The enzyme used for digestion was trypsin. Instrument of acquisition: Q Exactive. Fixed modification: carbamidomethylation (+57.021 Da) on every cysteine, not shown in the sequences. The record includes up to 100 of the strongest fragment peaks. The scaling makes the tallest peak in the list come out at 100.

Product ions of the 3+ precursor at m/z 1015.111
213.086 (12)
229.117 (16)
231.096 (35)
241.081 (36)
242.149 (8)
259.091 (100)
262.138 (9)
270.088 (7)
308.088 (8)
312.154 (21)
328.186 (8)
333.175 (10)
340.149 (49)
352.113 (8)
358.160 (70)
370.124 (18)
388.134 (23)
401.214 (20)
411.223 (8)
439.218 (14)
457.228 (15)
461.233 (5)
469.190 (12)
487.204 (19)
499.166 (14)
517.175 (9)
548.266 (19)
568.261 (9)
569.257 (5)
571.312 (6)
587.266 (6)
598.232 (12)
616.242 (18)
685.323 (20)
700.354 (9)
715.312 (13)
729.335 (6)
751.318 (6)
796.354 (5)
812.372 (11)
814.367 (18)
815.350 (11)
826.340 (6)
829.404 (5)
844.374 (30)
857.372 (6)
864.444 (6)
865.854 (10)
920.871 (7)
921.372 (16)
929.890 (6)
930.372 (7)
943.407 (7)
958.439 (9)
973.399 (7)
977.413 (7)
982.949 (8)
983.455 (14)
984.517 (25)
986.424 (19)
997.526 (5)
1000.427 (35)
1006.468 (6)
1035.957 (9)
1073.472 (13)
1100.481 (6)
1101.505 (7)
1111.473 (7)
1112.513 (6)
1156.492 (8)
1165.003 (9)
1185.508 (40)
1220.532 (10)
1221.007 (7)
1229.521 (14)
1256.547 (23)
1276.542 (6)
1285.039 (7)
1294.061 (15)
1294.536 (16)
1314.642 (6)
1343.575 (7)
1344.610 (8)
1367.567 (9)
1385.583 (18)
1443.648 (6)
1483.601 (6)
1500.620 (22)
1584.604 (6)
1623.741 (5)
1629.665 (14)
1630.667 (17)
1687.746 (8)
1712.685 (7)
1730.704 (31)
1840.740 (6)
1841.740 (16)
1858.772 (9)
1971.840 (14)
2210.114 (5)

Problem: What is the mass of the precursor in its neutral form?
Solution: Mass (neutral) 3042.311 Da, computed as (m/z − 1.00728) × 3.

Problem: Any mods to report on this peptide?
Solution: No modifications to list.

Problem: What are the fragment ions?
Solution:
ion	m/z
y2 +DK	262.138
y3 +A	333.175
y4 +Q	461.233
y5 +S	548.266
y6 +H	685.323
y7 +E	814.367
y8 +E	943.407
y9 +G	1000.427
y11 +GQ	1185.508
y12 +A	1256.547
y13 +E	1385.583
y14 +D	1500.620
y15 +E	1629.665
y16 +T	1730.704
y16++	865.854
y17++ +Q	929.890
y18 +L	1971.840
y18++	986.424
y19++ +V	1035.957
y20++ +E	1100.481
y21++ +E	1165.003
y22++ +E	1229.521
y24++ +VE	1343.575
b2 +EE	259.091
b3 +V	358.160
b4 +V	457.228
b6 +EE	715.312
b8 +EE	973.399
y7-H2O	796.354
y10-NH3	1111.473
y13-H2O	1367.567
y14-NH3	1483.601
y16-H2O	1712.685
y17-H2O	1840.740
y17-NH3	1841.740
y17-H2O++	920.871
y17-NH3++	921.372
y18-H2O++	977.413
y21-NH3++	1156.492
y22-NH3++	1221.007
y23-H2O++	1285.039
b2-H2O	241.081
b3-H2O	340.149
b4-H2O	439.218
b5-H2O	568.261
b7-H2O	826.340
a2	231.096
internal EV	229.117
internal LQ	242.149
internal EVV	328.186
internal EEE-H2O	370.124
internal EEE	388.134
internal VEEE	487.204
internal EEEE	517.175
y15 isotope	1630.667

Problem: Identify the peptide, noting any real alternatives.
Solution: EEVVEEEEVLQTEDEAGQGEEHSQADK
Confidence: confident

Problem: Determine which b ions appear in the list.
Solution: b2, b3, b4, b6 and b8.

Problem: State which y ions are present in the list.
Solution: y2, y3, y4, y5, y6, y7, y8, y9, y11, y12, y13, y14, y15, y16, y17, y18, y19, y20, y21, y22 and y24.

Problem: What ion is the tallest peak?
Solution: m/z 259.091: b2, the first 2 residues (EE), charge 1+.

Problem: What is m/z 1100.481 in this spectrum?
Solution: What appears at m/z 1100.481 is y20++, namely the last 20 residues (EVLQTEDEAGQGEEHSQADK), charge 2+.